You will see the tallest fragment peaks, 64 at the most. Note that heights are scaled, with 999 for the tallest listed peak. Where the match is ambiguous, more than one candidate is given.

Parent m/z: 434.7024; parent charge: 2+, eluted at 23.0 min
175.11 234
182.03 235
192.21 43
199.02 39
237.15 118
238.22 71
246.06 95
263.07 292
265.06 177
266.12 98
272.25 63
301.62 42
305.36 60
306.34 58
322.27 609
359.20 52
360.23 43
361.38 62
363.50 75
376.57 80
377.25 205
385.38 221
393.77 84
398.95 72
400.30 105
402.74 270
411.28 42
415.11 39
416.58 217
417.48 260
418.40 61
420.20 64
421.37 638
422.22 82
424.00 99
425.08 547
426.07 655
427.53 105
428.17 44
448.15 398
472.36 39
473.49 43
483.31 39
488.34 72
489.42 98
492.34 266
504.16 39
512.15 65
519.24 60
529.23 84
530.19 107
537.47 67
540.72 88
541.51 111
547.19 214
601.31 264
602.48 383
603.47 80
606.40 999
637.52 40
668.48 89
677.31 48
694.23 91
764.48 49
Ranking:
- DM[Oxidation]NAVFR - 0.99
Modifications: oxidation on M2 | Formula: C36H57N11O12S | Calculated monoisotopic mass: 867.3909 Da | Explained intensity: 50% | Bond coverage: 5 of 6 | Neutral mass: 867.390 Da
Fragment matches:
175.11  y1
263.07  b2
322.27  y2
359.20  b3-H2O
377.25  b3 or y6^2
420.20  a4
421.37  y3
422.22  y3 isotope
426.07  prec-H2O^2
448.15  b4
492.34  y4
519.24  a5
529.23  b5-H2O
530.19  b5-NH3
547.19  b5
606.40  y5
677.31  b6-NH3
694.23  b6

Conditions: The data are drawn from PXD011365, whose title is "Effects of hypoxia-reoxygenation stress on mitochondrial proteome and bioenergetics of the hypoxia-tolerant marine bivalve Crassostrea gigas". The sample comes from Magallana gigas. Sample conditions: material: gill mitochondria. The digestion used trypsin. The spectra were recorded with CID fragmentation. Fragment tolerance: 0.5 m/z.